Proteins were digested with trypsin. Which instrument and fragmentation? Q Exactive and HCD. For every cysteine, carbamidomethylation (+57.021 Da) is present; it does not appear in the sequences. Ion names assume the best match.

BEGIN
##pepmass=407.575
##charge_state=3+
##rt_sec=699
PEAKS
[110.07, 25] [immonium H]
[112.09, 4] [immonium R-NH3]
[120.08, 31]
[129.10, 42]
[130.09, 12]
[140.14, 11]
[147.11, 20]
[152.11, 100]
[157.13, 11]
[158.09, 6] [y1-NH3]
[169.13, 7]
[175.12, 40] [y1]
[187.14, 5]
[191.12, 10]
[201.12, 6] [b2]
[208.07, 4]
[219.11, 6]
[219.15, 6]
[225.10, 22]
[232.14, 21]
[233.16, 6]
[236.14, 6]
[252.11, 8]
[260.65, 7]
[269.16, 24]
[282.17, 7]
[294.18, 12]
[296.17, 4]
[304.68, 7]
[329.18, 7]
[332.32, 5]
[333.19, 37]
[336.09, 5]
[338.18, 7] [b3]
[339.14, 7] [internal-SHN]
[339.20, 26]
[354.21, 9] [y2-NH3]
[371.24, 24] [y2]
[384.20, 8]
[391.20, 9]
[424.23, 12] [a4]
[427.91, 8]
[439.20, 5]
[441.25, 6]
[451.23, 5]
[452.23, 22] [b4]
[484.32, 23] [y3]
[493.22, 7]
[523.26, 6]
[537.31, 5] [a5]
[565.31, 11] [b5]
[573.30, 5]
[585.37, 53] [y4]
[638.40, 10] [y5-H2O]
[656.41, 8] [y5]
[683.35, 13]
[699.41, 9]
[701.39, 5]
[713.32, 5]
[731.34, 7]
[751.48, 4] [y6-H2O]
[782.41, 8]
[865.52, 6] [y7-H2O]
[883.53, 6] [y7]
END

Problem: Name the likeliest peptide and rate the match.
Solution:
* LSHNIATLK[Crotonyl]R, 99%

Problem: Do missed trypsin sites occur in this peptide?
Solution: No missed cleavages.

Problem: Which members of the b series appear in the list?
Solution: b2, b3, b4 and b5.